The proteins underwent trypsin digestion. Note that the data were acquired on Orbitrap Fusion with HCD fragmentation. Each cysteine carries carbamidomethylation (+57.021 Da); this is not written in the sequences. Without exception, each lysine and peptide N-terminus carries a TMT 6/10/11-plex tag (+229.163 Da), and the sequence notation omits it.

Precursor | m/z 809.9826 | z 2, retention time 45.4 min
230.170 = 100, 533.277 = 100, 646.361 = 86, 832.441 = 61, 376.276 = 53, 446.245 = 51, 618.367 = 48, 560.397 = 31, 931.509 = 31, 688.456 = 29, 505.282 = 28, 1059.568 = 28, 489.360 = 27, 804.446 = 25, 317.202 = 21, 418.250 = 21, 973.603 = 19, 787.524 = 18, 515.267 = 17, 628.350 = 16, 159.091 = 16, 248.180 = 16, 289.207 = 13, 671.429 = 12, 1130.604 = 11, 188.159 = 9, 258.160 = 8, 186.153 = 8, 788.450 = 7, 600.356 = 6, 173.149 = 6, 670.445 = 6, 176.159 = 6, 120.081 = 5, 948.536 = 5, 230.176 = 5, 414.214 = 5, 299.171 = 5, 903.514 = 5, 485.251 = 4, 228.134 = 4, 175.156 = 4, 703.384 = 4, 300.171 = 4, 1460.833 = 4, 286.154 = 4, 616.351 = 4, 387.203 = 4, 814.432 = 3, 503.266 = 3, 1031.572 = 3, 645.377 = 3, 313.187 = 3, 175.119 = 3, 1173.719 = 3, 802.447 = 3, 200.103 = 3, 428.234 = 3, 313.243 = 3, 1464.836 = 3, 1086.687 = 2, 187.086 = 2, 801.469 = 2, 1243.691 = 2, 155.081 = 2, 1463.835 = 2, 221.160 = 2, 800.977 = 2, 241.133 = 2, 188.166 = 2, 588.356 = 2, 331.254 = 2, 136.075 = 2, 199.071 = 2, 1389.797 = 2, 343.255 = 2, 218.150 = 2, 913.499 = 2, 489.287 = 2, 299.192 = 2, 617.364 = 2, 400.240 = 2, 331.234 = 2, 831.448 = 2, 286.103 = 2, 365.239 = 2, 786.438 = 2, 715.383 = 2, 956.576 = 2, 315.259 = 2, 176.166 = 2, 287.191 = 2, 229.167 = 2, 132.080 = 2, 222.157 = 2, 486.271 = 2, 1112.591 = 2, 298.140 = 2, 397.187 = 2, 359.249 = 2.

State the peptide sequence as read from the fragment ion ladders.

Neutral precursor mass: 1617.951 Da, from m/z 809.9826 at charge 2+.

With water plus a proton (19.018) as the starting point, the y ladder from the C-terminus reads:
y1 376.276: +357.258 = K(+229.16)
y2 489.360: +113.084 = L/I
y3 560.397: +71.037 = A
y4 688.456: +128.059 = Q
y5 787.524: +99.068 = V
y6 973.603: +186.079 = W
y7 1086.687: +113.084 = L/I
y8 1173.719: +87.032 = S
Taking the last y ion from MH+ leaves 445.24 = a gap that may be D + T, or E + S, after taking off the terminal +229.16 (this step gives no order)

b fragments, read from the N-terminus, starting with one proton (1.007):
b1 317.202: +316.195 = S with the terminal +229.16
b2 446.245: +129.043 = E
b3 533.277: +87.032 = S
b4 646.361: +113.084 = L/I
b5 832.441: +186.080 = W
b6 931.509: +99.068 = V
b7 1059.568: +128.059 = Q
b8 1130.604: +71.036 = A
b9 1243.691: +113.087 = L/I
What is left from the last b ion to MH+ less water: 357.26 = K(+229.16)

Match = SESIWVQALK, mass (calc.) = 1617.950 Da. The steps do not tell L from I, so the letters chosen there are not shown by the ladders.

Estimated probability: 99%
Peaks accounted for:
- 376.28: y1+
- 489.36: y2+
- 560.40: y3+
- 688.46: y4+
- 787.52: y5+
- 973.60: y6+
- 1086.69: y7+
- 1173.72: y8+
- 317.20: b1+
- 446.25: b2+
- 533.28: b3+
- 646.36: b4+
- 832.44: b5+
- 931.51: b6+
- 1059.57: b7+
- 1130.60: b8+
- 1243.69: b9+
- 359.25: y1-NH3+
- 670.45: y4-H2O+
- 671.43: y4-NH3+
- 956.58: y6-NH3+
- 428.23: b2-H2O+
- 515.27: b3-H2O+
- 628.35: b4-H2O+
- 814.43: b5-H2O+
- 913.50: b6-H2O+
- 1112.59: b8-H2O+
- 289.21: a1+
- 418.25: a2+
- 505.28: a3+
- 618.37: a4+
- 804.45: a5+
- 903.51: a6+
- 1031.57: a7+
- 800.98: parent-H2O++
- 801.47: parent-NH3++
- 200.10: internal QA
- 228.13: internal VQ
- 258.16: internal WV-CO
- 286.15: internal WV
- 299.17: internal VQA
- 300.17: internal IW
- 313.19: internal QAL
- 387.20: internal SIW
- 414.21: internal WVQ
- 485.25: internal WVQA
- 486.27: internal SIWV
- 159.09: immonium W
- 230.17: whole tag